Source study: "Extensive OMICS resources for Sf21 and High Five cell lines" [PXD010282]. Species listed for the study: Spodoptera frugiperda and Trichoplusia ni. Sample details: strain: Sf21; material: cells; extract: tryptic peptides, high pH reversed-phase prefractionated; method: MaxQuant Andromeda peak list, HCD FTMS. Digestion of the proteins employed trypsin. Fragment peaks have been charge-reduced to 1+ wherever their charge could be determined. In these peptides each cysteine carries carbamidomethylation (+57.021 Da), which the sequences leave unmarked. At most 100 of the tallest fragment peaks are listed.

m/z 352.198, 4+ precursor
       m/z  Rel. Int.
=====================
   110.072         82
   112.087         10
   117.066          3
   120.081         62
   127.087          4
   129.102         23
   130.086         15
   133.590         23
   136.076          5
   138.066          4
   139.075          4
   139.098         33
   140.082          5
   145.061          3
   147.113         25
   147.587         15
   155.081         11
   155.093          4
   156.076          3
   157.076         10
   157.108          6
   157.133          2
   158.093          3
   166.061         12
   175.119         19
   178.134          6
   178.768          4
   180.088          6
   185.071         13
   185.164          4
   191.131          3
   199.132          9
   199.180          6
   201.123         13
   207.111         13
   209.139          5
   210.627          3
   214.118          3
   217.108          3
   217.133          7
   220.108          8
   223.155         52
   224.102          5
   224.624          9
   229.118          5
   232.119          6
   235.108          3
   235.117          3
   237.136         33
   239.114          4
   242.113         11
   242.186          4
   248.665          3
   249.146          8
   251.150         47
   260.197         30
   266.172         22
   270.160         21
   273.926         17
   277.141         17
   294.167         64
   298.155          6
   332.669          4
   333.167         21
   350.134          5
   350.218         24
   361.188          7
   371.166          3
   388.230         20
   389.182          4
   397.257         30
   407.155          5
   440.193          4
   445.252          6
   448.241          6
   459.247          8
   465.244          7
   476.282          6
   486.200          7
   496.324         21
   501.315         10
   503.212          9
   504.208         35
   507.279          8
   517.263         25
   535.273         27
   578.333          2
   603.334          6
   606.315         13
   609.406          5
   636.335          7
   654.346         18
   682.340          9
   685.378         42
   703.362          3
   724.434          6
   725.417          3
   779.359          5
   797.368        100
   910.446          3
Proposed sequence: RHPGSFDIVHIK
P(correct): 99%
Matched intensity: 69%
Bonds covered: 9 of 11
Cleavage: one end was not made by the enzyme
Stretches of unproven order: R1-H2, P3-G4
Identified fragments: 110.072 imm(H), 112.087 imm(R-17), 117.066 int(GS-28), 120.081 imm(F), 127.087 int(PG-28), 129.102 y(1)-18, 130.086 y(1)-17, 139.075 b(2)-17^2, 145.061 int(GS), 147.113 y(1), 147.587 b(2)^2, 155.081 int(PG), 199.132 y(3)^2, 201.123 int(DI-28), 207.111 int(SF-28), 209.139 int(VH-28), 223.155 int(HI-28), 224.102 int(PGS-18), 224.624 b(4)^2, 229.118 int(DI), 235.108 int(SF), 235.117 int(HP), 237.136 int(VH), 242.113 int(PGS), 242.186 y(2)-18, 248.665 y(4)^2, 251.150 int(HI), 260.197 y(2), 266.172 a(2), 277.141 b(2)-17, 294.167 b(2), 332.669 b(6)-18^2, 350.134 int(SFD), 350.218 int(IVH), 389.182 int(PGSF), 397.257 y(3), 407.155 int(GSFD), 448.241 b(4), 465.244 int(DIVH), 496.324 y(4), 504.208 int(PGSFD), 507.279 a(5), 517.263 b(5)-18, 535.273 b(5), 609.406 y(5), 654.346 a(6), 682.340 b(6), 724.434 y(6), 779.359 b(7)-18, 797.368 b(7), 910.446 b(8)